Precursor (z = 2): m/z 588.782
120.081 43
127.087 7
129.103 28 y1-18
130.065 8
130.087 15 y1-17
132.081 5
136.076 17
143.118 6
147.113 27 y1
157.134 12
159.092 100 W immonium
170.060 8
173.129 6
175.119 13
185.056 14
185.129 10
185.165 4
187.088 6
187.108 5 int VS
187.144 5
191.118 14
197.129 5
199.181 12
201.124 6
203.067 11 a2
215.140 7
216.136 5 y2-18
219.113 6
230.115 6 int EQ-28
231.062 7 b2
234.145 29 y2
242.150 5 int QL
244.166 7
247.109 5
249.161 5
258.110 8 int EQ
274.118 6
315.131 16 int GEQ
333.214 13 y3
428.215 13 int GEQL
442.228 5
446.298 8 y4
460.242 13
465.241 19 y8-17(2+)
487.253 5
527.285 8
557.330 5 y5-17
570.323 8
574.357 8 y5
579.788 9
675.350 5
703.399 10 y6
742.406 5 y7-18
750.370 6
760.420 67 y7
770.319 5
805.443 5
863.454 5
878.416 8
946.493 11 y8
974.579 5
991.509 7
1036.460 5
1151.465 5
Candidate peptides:
- DDWGEQLVSK [near certain]
PTMs: none
Elemental formula: C51H77N13O19
Calculated mass: 1175.5459 Da
Share of listed intensity explained: 56%
Bond coverage: 8 of 9
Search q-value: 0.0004

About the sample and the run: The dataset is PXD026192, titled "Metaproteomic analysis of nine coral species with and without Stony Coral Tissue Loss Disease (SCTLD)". The sample: organism: Pseudodiploria strigosa; material: coral nubbin (tissue with skeleton). Digestion: trypsin. The mass spectrometer was Orbitrap Fusion Lumos.